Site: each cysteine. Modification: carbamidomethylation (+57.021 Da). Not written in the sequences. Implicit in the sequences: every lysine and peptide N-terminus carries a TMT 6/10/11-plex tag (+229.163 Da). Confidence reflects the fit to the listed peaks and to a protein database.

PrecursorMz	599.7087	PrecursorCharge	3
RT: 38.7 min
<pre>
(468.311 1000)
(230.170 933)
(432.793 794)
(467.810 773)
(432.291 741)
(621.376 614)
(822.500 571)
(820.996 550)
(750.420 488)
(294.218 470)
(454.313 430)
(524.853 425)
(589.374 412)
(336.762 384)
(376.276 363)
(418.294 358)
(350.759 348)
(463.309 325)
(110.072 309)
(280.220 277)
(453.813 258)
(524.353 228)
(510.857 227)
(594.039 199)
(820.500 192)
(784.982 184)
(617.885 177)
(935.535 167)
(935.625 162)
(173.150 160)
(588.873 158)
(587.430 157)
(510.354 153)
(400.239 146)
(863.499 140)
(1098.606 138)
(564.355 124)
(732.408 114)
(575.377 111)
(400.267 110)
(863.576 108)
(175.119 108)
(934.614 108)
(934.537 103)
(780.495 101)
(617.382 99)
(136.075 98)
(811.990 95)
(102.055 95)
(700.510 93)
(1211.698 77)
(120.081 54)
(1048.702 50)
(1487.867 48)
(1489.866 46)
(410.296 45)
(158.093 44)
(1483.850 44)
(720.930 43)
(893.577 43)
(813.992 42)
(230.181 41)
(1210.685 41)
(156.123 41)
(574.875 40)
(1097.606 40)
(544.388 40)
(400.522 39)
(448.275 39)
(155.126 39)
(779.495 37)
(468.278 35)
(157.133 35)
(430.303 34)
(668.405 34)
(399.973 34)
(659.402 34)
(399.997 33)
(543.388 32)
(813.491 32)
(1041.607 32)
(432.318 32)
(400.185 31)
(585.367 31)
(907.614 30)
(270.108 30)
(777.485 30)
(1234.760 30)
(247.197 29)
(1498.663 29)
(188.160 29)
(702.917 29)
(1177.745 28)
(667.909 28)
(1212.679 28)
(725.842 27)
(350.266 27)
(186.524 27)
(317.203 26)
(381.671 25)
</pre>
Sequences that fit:
- KIYAIEGTSK, probability 0.99
Modified residues: only the fixed ones; Molecular formula: C74[13C]12H144N15[15N]3O22; Calculated monoisotopic mass: 1796.1016 Da; Error: +1.5 ppm; Explained intensity: 47%; Cleavages seen: 9 of 9; Order not shown by the fragments: none
Fragment assignments:
mz,ion
102.055,E immonium
136.075,Y immonium
230.170,cleaved tag
294.218,b(1)++
350.759,b(2)++
376.276,y(1)+
432.291,b(3)++
432.793,b(3)++ iso1
463.309,y(2)+
467.810,b(4)++
524.353,b(5)++
564.355,y(3)+
587.430,b(1)+
588.873,b(6)++
594.039,precursor-NH3+++
617.382,b(7)++
621.376,y(4)+
659.402,b(8)-NH3++
667.909,b(8)++
668.405,b(8)++ iso1
700.510,b(2)+
702.917,b(9)-NH3++
732.408,y(5)-H2O+
750.420,y(5)+
863.499,y(6)+
863.576,b(3)+
934.537,y(7)+
934.614,b(4)+
1097.606,y(8)+
1210.685,y(9)+

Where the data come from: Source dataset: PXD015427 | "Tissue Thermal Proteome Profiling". Sample organism: Rattus norvegicus. Digestion of the proteins employed trypsin. Instrument = Q Exactive; fragmentation = HCD.